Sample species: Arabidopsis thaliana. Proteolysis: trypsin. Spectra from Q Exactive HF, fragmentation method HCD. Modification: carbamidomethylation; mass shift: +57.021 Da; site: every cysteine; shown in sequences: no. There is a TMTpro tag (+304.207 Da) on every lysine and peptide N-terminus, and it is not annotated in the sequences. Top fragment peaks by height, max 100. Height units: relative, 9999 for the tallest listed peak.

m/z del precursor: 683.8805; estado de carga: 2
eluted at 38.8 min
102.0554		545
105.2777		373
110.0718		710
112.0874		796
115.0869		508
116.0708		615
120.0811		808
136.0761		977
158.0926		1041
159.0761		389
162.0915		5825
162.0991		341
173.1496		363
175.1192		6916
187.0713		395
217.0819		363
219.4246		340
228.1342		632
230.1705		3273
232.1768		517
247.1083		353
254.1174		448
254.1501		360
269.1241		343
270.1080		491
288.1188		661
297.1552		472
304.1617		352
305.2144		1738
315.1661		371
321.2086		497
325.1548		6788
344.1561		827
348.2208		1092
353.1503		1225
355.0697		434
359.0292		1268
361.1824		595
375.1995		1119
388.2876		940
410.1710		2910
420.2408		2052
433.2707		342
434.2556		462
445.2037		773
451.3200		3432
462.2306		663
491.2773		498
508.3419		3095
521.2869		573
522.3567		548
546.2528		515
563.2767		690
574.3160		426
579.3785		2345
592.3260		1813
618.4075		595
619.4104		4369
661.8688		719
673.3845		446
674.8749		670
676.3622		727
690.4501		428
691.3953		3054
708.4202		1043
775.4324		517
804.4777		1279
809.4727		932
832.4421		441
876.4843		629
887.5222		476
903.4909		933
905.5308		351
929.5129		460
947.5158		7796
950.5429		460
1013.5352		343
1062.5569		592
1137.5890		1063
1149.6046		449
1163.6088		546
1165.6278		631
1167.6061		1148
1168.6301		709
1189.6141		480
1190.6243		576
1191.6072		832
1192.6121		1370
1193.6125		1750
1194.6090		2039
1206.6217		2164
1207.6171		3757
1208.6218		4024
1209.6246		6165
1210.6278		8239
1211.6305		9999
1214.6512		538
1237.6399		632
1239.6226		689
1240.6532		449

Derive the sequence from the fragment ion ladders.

The 2+ precursor ion, m/z 683.8805, has neutral mass 1365.746 Da.

The y series goes from the C-terminus, and its starting value is water plus a proton (19.018):
y1 175.1192: +156.1014 = R
y2 304.1617: +129.0425 = E
y3 361.1824: +57.0207 = G
y4 462.2306: +101.0482 = T
y5 563.2767: +101.0461 = T
y6 676.3622: +113.0855 = L/I
y7 775.4324: +99.0702 = V
y8 876.4843: +101.0519 = T
y9 947.5158: +71.0315 = A
Delta (MH+ - last y): 419.24 = D with the terminal +304.21

The b series goes from the N-terminus, and its starting value is a proton (1.007):
b1 420.2408: +419.2335 = D with the terminal +304.21
b2 491.2773: +71.0365 = A
b3 592.3260: +101.0487 = T
b4 691.3953: +99.0693 = V
b5 804.4777: +113.0824 = L/I
b6 905.5308: +101.0531 = T

The sequence assigned to this spectrum is DATVLTTGER, and its computed mass is 1365.742 Da. The steps do not tell L from I, so the letters chosen there are not shown by the ladders.

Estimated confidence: confident
Explained peaks:
- imm(E), 102.0554
- imm(R-NH3), 112.0874
- y1-NH3, 158.0926
- y1, 175.1192
- int(TGE-H2O), 270.1080
- int(TGE), 288.1188
- y2, 304.1617
- whole tag, 305.2144
- y3-NH3, 344.1561
- y3, 361.1824
- b1, 420.2408
- y4-NH3, 445.2037
- y4, 462.2306
- b2, 491.2773
- y5-NH3, 546.2528
- y5, 563.2767
- b3-H2O, 574.3160
- b3, 592.3260
- b4-H2O, 673.3845
- prec-H2O(2+), 674.8749
- y6, 676.3622
- b4, 691.3953
- y7, 775.4324
- b5, 804.4777
- y8, 876.4843
- b6-H2O, 887.5222
- b6, 905.5308
- y9-H2O, 929.5129
- y9, 947.5158